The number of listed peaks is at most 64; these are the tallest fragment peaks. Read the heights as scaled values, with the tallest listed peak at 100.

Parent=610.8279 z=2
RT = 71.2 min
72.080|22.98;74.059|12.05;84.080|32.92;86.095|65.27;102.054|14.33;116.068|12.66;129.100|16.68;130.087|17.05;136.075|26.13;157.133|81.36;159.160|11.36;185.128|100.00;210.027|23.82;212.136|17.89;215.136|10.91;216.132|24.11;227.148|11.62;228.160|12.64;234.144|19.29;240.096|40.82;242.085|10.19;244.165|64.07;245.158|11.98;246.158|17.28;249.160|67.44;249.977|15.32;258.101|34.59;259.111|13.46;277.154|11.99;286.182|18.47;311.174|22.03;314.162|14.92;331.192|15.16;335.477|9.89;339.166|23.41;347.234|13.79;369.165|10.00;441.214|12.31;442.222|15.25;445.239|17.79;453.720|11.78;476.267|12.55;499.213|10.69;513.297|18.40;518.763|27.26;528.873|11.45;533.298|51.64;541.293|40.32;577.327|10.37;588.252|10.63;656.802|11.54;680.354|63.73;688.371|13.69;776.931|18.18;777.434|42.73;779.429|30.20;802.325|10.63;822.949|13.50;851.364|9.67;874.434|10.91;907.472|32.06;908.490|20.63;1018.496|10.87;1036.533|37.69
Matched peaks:
| m/z | ion |
|---|---|
| 234.14 | y2 +SK |
| 347.23 | y3 +L |
| 476.27 | y4 +E |
| 533.30 | y5 +G |
| 680.35 | y6 +F |
| 779.43 | y7 +V |
| 907.47 | y8 +Q |
| 1036.53 | y9 +E |
| 518.76 | y9 2+ |
| 185.13 | b2 +AL |
| 442.22 | b4 +EQ |
| 541.29 | b5 +V |
| 688.37 | b6 +F |
| 874.43 | b8 +GE |
| 129.10 | y1-H2O |
| 130.09 | y1-NH3 |
| 216.13 | y2-H2O |
| 445.24 | y8-H2O 2+ |
| 157.13 | a2 |
| 72.08 | imm(V) |
| 84.08 | imm(K-NH3) |
| 86.10 | imm(L/I) |
| 102.05 | imm(E) |
Sequences that fit: {"ALEQVFGELSK": "high"}
Mass error: -3.0 ppm | Share of listed intensity explained: 50% | Backbone bonds with an ion: 8 of 10 | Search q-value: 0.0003 | Organism: Haloferax mediterranei | Observed mass: 1219.641 Da | Order taken from the database: A1-L2, S10-K11

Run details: The sample material stems from Haloferax mediterranei ATCC 33500. Conditions of this sample: strain: R-4 (ATCC 33500); material: membrane fraction (detergent micelles); genotype: wild type; treatment: anaerobic with 50 mM nitrate (denitrifying); time: 6 days anaerobic incubation; medium: 20% salt water with 0.5% yeast extract; extract: Triton X-100 solubilised membrane proteins; method: reversed-phase peptide LC, positive ESI QTOF, Auto MS/MS. The sample was digested using trypsin. Frag. method: CID.